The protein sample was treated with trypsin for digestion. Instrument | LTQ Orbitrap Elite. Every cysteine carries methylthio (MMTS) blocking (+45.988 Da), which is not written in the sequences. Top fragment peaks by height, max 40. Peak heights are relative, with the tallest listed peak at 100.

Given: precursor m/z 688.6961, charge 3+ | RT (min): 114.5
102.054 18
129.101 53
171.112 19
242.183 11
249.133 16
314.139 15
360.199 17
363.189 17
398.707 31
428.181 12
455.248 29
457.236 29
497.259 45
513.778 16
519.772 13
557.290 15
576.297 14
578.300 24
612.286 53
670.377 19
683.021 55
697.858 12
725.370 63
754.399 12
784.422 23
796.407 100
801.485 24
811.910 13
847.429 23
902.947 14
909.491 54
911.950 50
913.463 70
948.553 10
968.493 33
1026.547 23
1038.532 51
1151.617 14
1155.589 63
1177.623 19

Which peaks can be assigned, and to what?
360.199 (y_3 +ANR), 497.259 (y_4 +H), 249.133 (y_4++), 612.286 (y_5 +D), 725.370 (y_6 +L), 363.189 (y_6++), 796.407 (y_7 +A), 398.707 (y_7++), 909.491 (y_8 +I), 455.248 (y_8++), 1038.532 (y_9 +E), 519.772 (y_9++), 1151.617 (y_10 +L), 697.858 (y_12++ +NE), 754.399 (y_13++ +I), 811.910 (y_14++ +D), 847.429 (y_15++ +A), 911.950 (y_16++ +E), 968.493 (y_17++ +L), 557.290 (b_5), 670.377 (b_6 +I), 784.422 (b_7 +N), 913.463 (b_8 +E), 457.236 (b_8++), 1026.547 (b_9 +L), 513.778 (b_9++), 1155.589 (b_10 +E), 578.300 (b_10++), 902.947 (y_16-H2O++), 683.021 (parent-NH3+++), 102.054 (imm. E)

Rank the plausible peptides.
KLEADINELEIALDHANR
Assignment confidence: secure

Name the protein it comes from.
Myosin-3 (HPBE_LOCUS11362, A0A183FTG3), residues 1676 to 1693.

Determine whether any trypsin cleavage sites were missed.
missed=1; after K1.